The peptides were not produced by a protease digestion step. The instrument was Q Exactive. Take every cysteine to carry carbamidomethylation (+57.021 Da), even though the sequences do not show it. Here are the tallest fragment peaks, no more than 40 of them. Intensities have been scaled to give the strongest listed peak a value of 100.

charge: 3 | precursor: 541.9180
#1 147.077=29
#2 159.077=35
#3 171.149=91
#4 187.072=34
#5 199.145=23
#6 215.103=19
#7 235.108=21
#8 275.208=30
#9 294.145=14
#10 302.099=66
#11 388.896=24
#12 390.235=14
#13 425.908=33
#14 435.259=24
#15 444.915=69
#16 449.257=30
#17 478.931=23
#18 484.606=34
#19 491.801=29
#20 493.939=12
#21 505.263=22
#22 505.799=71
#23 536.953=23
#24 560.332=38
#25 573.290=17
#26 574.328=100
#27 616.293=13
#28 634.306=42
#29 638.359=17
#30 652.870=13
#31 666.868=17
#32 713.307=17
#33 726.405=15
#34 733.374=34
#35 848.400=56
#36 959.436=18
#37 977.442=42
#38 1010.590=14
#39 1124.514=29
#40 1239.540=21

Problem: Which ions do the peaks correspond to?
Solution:
mz,ion
275.208,y2 +KK
390.235,y3 +D
505.263,y4 +D
634.306,y5 +E
733.374,y6 +V
848.400,y7 +D
977.442,y8 +E
1124.514,y9 +F
1239.540,y10 +D
713.307,y12++ +DA
199.145,b2 +VV
616.293,y5-H2O
959.436,y8-H2O
171.149,a2
302.099,int. DAD

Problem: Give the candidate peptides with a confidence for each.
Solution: VVDADFEDVEDDKK
Estimated confidence: confident, 99%

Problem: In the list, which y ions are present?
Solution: y2, y3, y4, y5, y6, y7, y8, y9, y10 and y12.

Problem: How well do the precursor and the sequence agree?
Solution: That is an error of +0.6 ppm, since the calculated m/z is 541.9177.